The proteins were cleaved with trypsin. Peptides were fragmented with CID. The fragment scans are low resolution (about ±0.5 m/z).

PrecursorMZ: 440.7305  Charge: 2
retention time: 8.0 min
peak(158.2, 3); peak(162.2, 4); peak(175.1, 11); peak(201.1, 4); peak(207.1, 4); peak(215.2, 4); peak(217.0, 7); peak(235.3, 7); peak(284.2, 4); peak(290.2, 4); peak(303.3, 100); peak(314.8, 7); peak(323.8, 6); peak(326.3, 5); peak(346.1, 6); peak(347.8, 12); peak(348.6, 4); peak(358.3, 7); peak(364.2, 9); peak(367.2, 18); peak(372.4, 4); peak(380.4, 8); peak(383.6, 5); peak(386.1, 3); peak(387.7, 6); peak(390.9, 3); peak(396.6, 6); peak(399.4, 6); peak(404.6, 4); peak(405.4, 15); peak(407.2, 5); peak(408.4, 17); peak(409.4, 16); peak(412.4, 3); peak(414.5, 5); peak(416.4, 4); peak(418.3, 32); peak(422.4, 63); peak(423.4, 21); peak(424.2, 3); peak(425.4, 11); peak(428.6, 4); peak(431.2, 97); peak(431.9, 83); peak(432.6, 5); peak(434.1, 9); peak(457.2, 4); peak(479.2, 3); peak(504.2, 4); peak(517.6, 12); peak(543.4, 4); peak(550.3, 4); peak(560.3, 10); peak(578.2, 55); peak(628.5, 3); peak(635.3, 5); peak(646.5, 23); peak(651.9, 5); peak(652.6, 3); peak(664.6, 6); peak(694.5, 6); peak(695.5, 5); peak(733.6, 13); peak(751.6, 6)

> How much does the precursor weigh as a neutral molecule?
Evaluating 2 × (m/z − 1.00728) gives 879.446 Da.

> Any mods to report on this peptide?
No modifications to list.

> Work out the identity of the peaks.
175.1 y1
303.3 y2
418.3 y3
517.6 y4
646.5 y5
733.6 y6
367.2 y6²⁺
235.3 b2
364.2 b3
578.2 b5
346.1 b3-H2O
560.3 b5-H2O
207.1 a2
431.2 precursor-H2O²⁺

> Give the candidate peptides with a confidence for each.
FSEVDKR
Certainty: 0.99
Not ruled out: none in contention

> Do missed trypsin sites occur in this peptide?
Yes: after K6 (1 in all).

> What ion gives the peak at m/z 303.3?
The m/z 303.3 peak is y2, meaning the last 2 residues (KR), charge 1+.

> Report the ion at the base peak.
Assignment for m/z 303.3: y2, i.e. the last 2 residues (KR), charge 1+.

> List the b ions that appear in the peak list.
b2, b3 and b5.